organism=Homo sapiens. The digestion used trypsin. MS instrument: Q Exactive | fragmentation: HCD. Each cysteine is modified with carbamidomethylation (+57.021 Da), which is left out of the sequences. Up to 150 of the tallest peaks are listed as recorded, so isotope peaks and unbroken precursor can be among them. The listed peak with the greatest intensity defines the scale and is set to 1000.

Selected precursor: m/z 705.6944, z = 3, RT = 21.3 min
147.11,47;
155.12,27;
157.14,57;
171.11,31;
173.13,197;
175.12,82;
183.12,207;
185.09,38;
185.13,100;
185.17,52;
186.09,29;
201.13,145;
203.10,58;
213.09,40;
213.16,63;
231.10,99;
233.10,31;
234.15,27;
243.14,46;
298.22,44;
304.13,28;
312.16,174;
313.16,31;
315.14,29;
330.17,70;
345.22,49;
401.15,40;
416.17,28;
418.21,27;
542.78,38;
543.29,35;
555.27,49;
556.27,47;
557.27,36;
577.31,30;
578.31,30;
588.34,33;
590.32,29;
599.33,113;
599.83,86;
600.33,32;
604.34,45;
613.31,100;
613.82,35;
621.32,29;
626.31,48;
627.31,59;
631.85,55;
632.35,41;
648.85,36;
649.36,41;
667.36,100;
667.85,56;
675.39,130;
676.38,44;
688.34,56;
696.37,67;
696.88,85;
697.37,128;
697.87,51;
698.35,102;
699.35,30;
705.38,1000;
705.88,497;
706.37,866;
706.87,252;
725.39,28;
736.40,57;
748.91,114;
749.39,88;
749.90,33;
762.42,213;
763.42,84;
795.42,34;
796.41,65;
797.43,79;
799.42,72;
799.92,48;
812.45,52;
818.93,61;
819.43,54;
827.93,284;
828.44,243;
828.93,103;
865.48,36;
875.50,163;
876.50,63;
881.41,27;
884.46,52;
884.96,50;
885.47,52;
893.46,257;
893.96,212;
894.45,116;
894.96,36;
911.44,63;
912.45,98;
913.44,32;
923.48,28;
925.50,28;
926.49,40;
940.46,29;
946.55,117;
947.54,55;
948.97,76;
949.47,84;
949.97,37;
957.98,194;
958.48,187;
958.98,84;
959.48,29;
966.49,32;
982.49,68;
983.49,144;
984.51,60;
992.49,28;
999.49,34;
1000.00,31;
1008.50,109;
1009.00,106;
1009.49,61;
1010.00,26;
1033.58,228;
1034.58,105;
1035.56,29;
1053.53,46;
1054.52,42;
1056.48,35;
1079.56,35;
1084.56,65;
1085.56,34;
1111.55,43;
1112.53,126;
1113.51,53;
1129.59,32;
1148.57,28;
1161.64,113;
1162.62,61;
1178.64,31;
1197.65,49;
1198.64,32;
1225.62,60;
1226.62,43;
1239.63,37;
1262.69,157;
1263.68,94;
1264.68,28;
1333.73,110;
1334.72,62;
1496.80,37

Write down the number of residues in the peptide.
20 amino acid residues.

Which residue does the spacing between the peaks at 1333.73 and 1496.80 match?
The match is tyrosine (Y): gap 163.07, residue mass 163.06.

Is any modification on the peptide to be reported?
None.

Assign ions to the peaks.
147.11: y1; 157.14: internal-AL-CO; 173.13: a2; 183.12: b2-H2O; 185.13: internal-AL; 201.13: b2; 203.10: internal-TE-CO; 213.09: internal-TE-H2O; 231.10: internal-TE; 312.16: b3-H2O; 313.16: b3-H2O 13C; 330.17: b3; 345.22: y3; 418.21: internal-SSSR; 631.85: y12^2; 632.35: y12^2 13C; 667.36: y13^2; 675.39: y6; 748.91: y14^2; 762.42: y7; 763.42: y7 13C; 799.42: y15^2; 799.92: y15^2 13C; 818.93: y16-H2O^2; 819.43: y16-H2O^2 13C; 827.93: y16^2; 828.44: y16^2 13C; 828.93: y16^2 13C2; 875.50: y8; 876.50: y8 13C; 893.46: y17^2; 893.96: y17^2 13C; 894.45: y17^2 13C2; 894.96: y17^2 13C3; 946.55: y9; 947.54: y9 13C; 948.97: y18-H2O^2; 949.47: y18-H2O^2 13C; 949.97: y18-H2O^2 13C2; 957.98: y18^2; 958.48: y18^2 13C; 958.98: y18^2 13C2; 959.48: y18^2 13C3; 999.49: y19-H2O^2; 1000.00: y19-H2O^2 13C; 1008.50: y19^2; 1009.00: y19^2 13C; 1033.58: y10; 1034.58: y10 13C; 1161.64: y11; 1262.69: y12; 1333.73: y13; 1496.80: y14

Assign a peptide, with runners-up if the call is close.
VTEMGTYATQSALSSSRPTK
Confidence: very strong, 99%

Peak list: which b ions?
b2 and b3.